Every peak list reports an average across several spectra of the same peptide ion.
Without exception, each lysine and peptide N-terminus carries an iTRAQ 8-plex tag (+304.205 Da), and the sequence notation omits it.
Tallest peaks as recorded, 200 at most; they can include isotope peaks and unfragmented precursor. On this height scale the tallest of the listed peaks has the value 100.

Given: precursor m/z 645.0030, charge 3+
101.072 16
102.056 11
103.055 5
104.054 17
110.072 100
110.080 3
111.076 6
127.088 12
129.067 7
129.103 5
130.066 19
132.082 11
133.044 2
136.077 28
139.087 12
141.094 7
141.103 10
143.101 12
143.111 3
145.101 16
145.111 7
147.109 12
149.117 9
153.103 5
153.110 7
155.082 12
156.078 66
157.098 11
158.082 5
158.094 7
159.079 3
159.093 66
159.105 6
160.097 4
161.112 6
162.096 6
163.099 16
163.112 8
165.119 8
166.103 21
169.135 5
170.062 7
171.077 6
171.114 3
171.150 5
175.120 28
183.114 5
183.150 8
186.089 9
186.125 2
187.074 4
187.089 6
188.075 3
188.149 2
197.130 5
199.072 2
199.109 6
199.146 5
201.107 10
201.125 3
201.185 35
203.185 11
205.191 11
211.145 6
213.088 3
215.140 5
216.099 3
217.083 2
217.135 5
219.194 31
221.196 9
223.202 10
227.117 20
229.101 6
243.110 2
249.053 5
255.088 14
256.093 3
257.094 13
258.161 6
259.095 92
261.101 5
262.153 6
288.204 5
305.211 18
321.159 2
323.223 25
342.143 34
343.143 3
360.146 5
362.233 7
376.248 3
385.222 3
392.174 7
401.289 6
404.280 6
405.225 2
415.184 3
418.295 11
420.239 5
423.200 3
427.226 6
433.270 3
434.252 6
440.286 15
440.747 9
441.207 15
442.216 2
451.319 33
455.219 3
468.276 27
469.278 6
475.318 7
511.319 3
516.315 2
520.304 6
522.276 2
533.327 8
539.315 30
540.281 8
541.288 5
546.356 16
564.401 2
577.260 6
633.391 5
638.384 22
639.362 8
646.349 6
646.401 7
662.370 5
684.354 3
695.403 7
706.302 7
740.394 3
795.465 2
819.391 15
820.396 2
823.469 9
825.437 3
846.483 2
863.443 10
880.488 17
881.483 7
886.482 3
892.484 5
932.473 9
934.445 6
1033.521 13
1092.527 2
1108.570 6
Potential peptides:
1) YAVGQGPMWVVVN(+0.98)AH (confidence 0.99)
Modified residues: deamidation on N13
Matched intensity: 37%
Protein: 6-phosphogluconolactonase (pgl, P52697)
Peak assignments: y1 at 156.078 | y2 at 227.117 | y3 at 342.143 | y4 at 441.207 | y5 at 540.281 | y6 at 639.362 | y7 at 825.437 | b1 at 468.276 | b2 at 539.315 | b3 at 638.384 | b4 at 695.403 | b5 at 823.469 | b6 at 880.488 | b8 at 1108.570 | y4-H2O at 423.200 | a1 at 440.286 | a2 at 511.319 | a5 at 795.465 | int. GQG at 243.110 | int. WVV at 385.222 | int. PMW at 415.184 | immonium Q at 101.072 | immonium M at 104.054 | immonium H at 110.072 | immonium Y at 136.077 | immonium W at 159.093 | whole tag at 305.211 | immonium H isotope at 111.076 | immonium W isotope at 160.097 | y3 isotope at 343.143 | y4 isotope at 442.216 | b1 isotope at 469.278 | y5 isotope at 541.288 | b6 isotope at 881.483

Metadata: In terms of species, the sample is from Escherichia coli. Fragmented using HCD.